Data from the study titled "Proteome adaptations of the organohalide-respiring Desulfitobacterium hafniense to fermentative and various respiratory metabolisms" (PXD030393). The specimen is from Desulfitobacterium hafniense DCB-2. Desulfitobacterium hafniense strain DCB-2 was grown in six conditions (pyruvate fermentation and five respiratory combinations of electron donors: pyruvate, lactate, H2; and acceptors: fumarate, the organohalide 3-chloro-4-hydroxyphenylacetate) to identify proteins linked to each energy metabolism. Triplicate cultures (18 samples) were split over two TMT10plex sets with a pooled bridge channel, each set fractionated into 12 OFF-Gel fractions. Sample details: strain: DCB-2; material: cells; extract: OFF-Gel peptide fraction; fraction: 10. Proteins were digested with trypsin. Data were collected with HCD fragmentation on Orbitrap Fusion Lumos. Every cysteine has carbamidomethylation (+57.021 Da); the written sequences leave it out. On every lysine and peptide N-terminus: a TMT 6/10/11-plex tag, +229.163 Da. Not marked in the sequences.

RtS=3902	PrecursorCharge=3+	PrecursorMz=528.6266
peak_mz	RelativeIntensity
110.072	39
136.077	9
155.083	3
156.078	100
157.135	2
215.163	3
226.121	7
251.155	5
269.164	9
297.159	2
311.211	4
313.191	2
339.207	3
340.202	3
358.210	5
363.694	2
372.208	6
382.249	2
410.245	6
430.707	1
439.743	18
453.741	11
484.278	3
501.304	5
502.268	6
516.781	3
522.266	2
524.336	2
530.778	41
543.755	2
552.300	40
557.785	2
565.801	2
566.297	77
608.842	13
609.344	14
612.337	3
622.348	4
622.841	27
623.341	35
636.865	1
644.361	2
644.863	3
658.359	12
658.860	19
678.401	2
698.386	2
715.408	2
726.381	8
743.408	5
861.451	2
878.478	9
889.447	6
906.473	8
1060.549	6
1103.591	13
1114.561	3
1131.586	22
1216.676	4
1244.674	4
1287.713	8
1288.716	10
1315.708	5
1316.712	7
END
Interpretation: RDQNYPGAIAIH, secure, 99%
PTMs: only the fixed ones
Elemental formula: C67[13C]4H111N20[15N]O20
Calculated mass: 1582.8419 Da
Precursor error: +10.1 ppm
Share of listed intensity explained: 81%
Species: Achromobacter lyticus
Precursor neutral mass: 1582.858 Da
Peptide ends: one end was not made by the enzyme
What each peak is: 110.072 H immonium | 136.077 Y immonium | 155.083 int(PG) | 156.078 y(1) | 226.121 int(PGA) | 251.155 b(2)++ | 269.164 y(2) | 313.191 int(GAIA) | 339.207 int(PGAI) | 340.202 y(3) | 363.694 b(4)-NH3++ | 372.208 b(4)++ | 410.245 int(PGAIA) | 453.741 b(5)++ | 484.278 b(2)-NH3 | 501.304 b(2) | 502.268 b(6)++ | 522.266 b(7)-NH3++ | 530.778 b(7)++ | 557.785 b(8)-NH3++ | 566.297 b(8)++ | 612.337 b(3)-NH3 | 622.841 b(9)++ | 623.341 b(9)++ 13C | 658.359 b(10)++ | 658.860 b(10)++ 13C | 678.401 y(7) | 726.381 b(4)-NH3 | 743.408 b(4) | 878.478 a(5) | 889.447 b(5)-NH3 | 906.473 b(5) | 1060.549 b(7) | 1103.591 a(8) | 1114.561 b(8)-NH3 | 1131.586 b(8) | 1216.676 a(9) | 1244.674 b(9) | 1287.713 a(10) | 1288.716 a(10) 13C | 1315.708 b(10) | 1316.712 b(10) 13C